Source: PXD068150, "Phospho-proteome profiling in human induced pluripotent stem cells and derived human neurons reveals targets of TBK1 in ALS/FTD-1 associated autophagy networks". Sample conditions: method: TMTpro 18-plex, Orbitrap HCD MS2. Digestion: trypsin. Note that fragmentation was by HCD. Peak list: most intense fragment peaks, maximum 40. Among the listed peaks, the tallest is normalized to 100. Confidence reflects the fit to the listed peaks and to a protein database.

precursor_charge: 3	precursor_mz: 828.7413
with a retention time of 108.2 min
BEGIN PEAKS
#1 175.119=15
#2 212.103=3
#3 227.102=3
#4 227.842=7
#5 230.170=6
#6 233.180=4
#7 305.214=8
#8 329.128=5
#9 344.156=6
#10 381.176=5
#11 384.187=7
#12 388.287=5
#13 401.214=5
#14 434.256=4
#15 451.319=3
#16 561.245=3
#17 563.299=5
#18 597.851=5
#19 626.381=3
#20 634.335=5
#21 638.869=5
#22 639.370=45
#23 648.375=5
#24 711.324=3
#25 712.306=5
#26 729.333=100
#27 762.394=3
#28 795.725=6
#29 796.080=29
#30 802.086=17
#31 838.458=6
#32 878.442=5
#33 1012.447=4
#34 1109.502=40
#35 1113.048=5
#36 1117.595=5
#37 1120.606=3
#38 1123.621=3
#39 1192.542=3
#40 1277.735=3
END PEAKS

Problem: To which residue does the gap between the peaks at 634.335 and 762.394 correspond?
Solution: For a gap of 128.059, the match is glutamine (Q), with residue mass 128.059.

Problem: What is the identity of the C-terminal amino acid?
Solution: Arginine, R.

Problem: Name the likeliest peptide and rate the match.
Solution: [TMTpro]-EEAQK[TMTpro]T[Phospho]PPADPAC[Carbamidomethyl]PER, confident, 99%

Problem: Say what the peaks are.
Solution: y1 175.119, internal-PE 227.102, cleaved tag 305.214, internal-PAC[Carbamidomethyl] 329.128, internal-PPAD 381.176, y3-NH3 384.187, y3 401.214, b1 434.256, y4 561.245, b2 563.299, b5^2+ 597.851, b3 634.335, b6-H3PO4^2+ 639.370, y6-H2O 711.324, y6-NH3 712.306, y6 729.333, b4 762.394, precursor-H3PO4^3+ 796.080, b10^2+ 878.442, y9 1012.447, y10 1109.502, y11-H3PO4 1192.542, b6-H3PO4 1277.735

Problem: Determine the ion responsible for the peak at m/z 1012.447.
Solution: That peak, m/z 1012.447, is y9: the last 9 residues (PADPACPER), charge 1+.

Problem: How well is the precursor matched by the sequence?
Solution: Compared with the calculated m/z (828.7410), the error amounts to +0.3 ppm.